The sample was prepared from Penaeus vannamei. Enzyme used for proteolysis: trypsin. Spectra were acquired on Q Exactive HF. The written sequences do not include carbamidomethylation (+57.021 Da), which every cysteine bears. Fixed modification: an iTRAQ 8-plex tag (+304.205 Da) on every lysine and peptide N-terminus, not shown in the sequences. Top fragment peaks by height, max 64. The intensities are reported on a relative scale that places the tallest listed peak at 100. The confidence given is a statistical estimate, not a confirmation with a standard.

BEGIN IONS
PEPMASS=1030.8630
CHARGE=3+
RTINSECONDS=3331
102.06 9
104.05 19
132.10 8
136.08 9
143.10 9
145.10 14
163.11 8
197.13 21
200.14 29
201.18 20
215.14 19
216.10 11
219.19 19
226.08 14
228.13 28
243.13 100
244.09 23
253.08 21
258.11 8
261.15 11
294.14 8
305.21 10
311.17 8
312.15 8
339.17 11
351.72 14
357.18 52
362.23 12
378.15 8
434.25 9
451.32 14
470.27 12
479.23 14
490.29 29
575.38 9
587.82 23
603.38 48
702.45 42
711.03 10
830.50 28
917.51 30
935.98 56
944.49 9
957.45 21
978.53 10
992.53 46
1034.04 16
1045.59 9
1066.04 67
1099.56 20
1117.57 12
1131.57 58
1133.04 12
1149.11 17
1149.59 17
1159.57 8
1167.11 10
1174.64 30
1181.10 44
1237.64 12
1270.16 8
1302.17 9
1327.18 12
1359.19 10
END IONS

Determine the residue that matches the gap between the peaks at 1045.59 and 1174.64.
It works out to 129.05, which fits glutamate (E) (residue mass 129.04).

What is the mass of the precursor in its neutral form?
The expression (m/z − 1.00728) × 3 evaluates to 3089.567 Da.

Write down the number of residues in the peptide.
It has 24 residues.

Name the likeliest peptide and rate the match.
GQIVQSQEPANREEIM(+15.99)MVLENIEL
Conf.: 90%
Other candidates: GQIVQSQEPANREEIMM(+15.99)VLENIEL (prob. 10%)
Localization is not certain.

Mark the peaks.
243.13: y2-H2O; 1066.04: b16^2; 1131.57: b17^2; 935.98: b14^2; 357.18: int LEN; 603.38: b3; 992.53: b15^2; 1181.10: b18^2; 702.45: b4; 1174.64: b8; 490.29: b2; 200.14: int VQ-CO; 228.13: int VQ; 830.50: b5; 244.09: int EN; 104.05: immonium M; 226.08: int EN-H2O; 470.27: y4-H2O; 362.23: b1; 1237.64: b19^2; 261.15: y2; 339.17: int LEN-H2O; 216.10: int QS; 1359.19: b21^2; 1045.59: b7; 1302.17: b20^2; 575.38: a3; 102.06: immonium E; 258.11: int QE; 132.10: y1; 378.15: int M(+15.99)MV

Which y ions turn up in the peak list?
y1 and y2.

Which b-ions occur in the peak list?
b1, b2, b3, b4, b5, b7, b8, b14, b15, b16, b17, b18, b19, b20 and b21.

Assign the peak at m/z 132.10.
The m/z 132.10 peak is y1, meaning the last residue (L), charge 1+.

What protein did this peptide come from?
Putative basement membrane-specific heparan sulfate proteoglycan core protein-like (C7M84_024879, A0A423TZT5), residues 33 to 56.